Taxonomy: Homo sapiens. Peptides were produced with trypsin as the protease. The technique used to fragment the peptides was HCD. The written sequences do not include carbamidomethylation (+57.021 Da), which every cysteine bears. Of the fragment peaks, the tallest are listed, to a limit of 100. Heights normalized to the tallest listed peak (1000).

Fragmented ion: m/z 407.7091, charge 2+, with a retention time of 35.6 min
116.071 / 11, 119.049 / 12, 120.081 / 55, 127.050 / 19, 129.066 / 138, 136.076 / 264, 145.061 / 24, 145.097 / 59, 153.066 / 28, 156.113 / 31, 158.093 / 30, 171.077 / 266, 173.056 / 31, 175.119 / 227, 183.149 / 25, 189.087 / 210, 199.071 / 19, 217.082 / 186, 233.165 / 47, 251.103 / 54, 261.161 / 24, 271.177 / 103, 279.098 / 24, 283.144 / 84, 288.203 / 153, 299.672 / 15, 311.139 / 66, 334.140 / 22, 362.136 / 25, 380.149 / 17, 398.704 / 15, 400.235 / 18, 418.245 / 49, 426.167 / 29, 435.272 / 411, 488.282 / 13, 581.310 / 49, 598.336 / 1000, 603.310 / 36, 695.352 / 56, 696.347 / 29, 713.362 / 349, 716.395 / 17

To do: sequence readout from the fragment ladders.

The neutral mass is 813.404 Da for the 2+ precursor at m/z 407.7091.

y series (read from the C-terminus; start 19.018, water plus a proton):
y1 175.119: +156.101 = R
y2 288.203: +113.084 = L/I
y3 435.272: +147.069 = F
y4 598.336: +163.064 = Y
y5 713.362: +115.026 = D
How far from the last y ion to MH+? 101.05 = T

b ladder as read from the N-terminus, with a proton (1.007) as the base:
b2 217.082: +216.075 = possibly D + T, or E + S
b3 380.149: +163.067 = Y
Beyond the last b ion, up to the whole peptide (MH+, less water): 416.25 = unidentified residues

Peptide: TDYFIR | calculated mass: 813.402 Da. The mass differences alone cannot distinguish L from I.

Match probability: 0.99
Annotated peaks: y4 = 598.336; y3 = 435.272; y5 = 713.362; imm Y = 136.076; y1 = 175.119; a2 = 189.087; b2 = 217.082; y2 = 288.203; y2-NH3 = 271.177; YF-CO internal = 283.144; YF internal = 311.139; y5-H2O = 695.352; imm F = 120.081; DY-CO internal = 251.103; y4-NH3 = 581.310; y3-NH3 = 418.245; FI-CO internal = 233.165; y1-NH3 = 158.093; DYF internal = 426.167; b3-H2O = 362.136; FI internal = 261.161; DY internal = 279.098; b2-H2O = 199.071; b3 = 380.149; y4++ = 299.672; prec-H2O++ = 398.704